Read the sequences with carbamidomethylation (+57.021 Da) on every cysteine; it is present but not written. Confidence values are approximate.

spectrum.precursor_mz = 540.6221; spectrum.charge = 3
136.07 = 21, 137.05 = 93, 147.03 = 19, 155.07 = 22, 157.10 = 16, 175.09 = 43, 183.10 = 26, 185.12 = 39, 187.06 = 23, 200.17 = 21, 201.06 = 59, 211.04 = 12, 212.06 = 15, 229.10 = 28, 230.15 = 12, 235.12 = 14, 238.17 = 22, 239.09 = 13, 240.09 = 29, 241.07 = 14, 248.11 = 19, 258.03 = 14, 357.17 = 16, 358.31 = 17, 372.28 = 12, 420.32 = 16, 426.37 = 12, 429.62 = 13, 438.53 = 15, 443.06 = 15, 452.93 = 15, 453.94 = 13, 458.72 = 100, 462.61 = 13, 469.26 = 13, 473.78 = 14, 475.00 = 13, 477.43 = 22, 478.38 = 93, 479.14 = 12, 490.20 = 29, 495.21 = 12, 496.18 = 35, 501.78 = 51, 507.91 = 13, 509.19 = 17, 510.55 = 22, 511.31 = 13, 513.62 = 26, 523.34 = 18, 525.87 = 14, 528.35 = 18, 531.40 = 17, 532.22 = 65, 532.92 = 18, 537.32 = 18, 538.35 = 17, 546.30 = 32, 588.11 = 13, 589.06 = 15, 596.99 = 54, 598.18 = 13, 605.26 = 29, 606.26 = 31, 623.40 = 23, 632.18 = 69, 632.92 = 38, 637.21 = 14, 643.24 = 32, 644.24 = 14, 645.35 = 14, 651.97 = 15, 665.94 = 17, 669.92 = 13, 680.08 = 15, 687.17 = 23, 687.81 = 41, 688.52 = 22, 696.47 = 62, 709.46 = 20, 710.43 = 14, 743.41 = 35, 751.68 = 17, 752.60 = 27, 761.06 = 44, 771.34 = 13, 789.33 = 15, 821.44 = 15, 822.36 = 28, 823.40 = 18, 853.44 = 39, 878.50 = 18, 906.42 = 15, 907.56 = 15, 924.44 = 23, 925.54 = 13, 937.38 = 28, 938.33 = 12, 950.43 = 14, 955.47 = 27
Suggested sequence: VEQATK(+8)PSFESGR(+10)R(+10) [99%]
Mods: a heavy SILAC label on K6, a heavy SILAC label on R13 and a heavy SILAC label on R14; Chemical formula: C49[13C]18H110N12[15N]10O23; Calculated mass: 1618.8422 Da; From protein: RNA-binding motif protein, X chromosome (RBMX, P38159); Position in protein: 81-94; Residues the ladder does not order: P7-S8, F9-E10, S11-R13
Assigned peaks:
y1 185.12
a2 201.06
b2 229.10
b3 357.17
y8++ 478.38
y4 495.21
y9++ 546.30
y10++ 596.99
y11++ 632.18
y12++ 696.47
y13++ 761.06
y6 771.34
y8 955.47

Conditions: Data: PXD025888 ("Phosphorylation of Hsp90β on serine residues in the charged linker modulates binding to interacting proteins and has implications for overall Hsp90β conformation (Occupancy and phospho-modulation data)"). The biological material was derived from Homo sapiens. The instrument in this experiment was Orbitrap Fusion. Fragment m/z values are accurate only to about 0.5.